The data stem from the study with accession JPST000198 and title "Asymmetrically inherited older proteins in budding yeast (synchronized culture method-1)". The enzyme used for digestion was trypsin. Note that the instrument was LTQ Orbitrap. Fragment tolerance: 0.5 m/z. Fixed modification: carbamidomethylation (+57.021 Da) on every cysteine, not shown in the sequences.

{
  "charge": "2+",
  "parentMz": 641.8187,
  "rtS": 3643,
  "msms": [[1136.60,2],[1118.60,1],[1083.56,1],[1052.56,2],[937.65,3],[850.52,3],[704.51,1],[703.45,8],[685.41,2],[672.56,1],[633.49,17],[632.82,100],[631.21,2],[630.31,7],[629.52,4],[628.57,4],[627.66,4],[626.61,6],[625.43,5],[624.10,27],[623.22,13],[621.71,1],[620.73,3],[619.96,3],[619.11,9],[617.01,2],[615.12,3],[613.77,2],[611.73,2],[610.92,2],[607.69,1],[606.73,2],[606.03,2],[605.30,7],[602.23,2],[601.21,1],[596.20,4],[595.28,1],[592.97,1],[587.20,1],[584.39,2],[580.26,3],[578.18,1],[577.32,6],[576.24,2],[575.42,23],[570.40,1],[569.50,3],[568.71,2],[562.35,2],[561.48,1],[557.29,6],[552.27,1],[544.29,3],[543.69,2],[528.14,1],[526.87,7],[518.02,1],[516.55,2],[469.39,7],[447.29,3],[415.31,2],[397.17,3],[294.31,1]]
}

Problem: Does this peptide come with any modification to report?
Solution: No, none to report.

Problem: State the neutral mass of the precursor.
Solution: Result 1281.623 Da; calc: (m/z − 1.00728) × 2.

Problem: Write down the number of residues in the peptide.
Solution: Length: 11 residues.

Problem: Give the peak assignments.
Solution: 575.42 -> y_5, 703.45 -> y_6 +K, 850.52 -> y_7 +F, 937.65 -> y_8 +S, 469.39 -> y_8(2+), 1052.56 -> y_9 +D, 526.87 -> y_9(2+), 577.32 -> y_10(2+) +T, 580.26 -> b_5, 557.29 -> y_5-18, 685.41 -> y_6-18, 562.35 -> b_5-18, 632.82 -> precursor-18(2+), 576.24 -> y_5 M+1, 704.51 -> y_6 M+1

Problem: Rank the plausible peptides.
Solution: ETDSFKPPSFK
Estimated confidence: very strong, 99%

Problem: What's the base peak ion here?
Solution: The m/z 632.82 peak is precursor-18(2+), meaning the whole peptide after loss of water.

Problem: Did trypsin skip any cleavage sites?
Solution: No site was missed.